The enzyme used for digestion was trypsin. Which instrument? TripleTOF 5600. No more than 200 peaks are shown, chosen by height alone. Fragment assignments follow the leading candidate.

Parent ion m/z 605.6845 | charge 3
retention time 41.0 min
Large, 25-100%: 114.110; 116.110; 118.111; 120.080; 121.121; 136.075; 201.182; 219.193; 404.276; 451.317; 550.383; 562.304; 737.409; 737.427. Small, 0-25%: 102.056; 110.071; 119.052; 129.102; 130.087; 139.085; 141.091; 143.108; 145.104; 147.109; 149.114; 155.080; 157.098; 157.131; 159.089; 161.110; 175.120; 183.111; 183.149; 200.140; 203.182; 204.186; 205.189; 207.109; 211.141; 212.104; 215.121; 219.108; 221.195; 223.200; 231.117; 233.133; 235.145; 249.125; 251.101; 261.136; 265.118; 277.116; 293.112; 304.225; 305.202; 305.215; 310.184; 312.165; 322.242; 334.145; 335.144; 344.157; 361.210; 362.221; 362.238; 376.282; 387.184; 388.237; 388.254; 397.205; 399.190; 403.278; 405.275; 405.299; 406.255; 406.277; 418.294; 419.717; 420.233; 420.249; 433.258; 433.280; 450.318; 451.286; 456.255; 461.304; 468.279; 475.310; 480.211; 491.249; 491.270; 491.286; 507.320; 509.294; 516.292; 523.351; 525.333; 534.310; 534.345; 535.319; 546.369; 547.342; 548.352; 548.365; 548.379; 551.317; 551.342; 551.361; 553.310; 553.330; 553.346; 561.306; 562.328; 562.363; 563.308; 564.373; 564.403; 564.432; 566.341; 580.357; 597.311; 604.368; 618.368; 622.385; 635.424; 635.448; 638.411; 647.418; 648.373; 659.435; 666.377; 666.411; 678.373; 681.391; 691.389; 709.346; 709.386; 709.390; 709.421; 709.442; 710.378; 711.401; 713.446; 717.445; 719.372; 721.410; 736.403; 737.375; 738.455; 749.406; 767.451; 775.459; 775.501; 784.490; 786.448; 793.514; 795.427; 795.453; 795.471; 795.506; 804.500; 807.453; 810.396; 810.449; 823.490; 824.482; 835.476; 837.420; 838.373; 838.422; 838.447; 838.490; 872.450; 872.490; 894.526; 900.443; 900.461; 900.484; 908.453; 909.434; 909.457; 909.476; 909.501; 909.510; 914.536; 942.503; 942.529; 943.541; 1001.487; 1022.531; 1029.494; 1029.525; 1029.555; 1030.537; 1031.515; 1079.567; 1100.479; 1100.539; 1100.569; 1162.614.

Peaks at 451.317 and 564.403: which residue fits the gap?
The distance between the peaks is 113.086, which fits the residue mass of leucine or isoleucine (L/I), 113.084.

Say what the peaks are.
451.317 -> y1, 564.403 -> y2, 635.448 -> y3, 793.514 -> y5, 420.233 -> b1, 491.270 -> b2, 562.304 -> b3, 709.386 -> b4, 838.422 -> b5, 909.457 -> b6, 1022.531 -> b7, 1079.567 -> b8, 775.501 -> y5-H2O, 388.254 -> y5-H2O²⁺, 618.368 -> y9-H2O²⁺, 1162.614 -> b9-H2O, 534.310 -> a3, 114.110 -> reporter, 116.110 -> reporter, 118.111 -> reporter, 121.121 -> reporter, 563.308 -> b3 iso1

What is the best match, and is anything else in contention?
[iTRAQ8plex]-DAAFEALGTALK[iTRAQ8plex] (confident, 99%)

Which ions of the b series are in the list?
b1, b2, b3, b4, b5, b6, b7 and b8.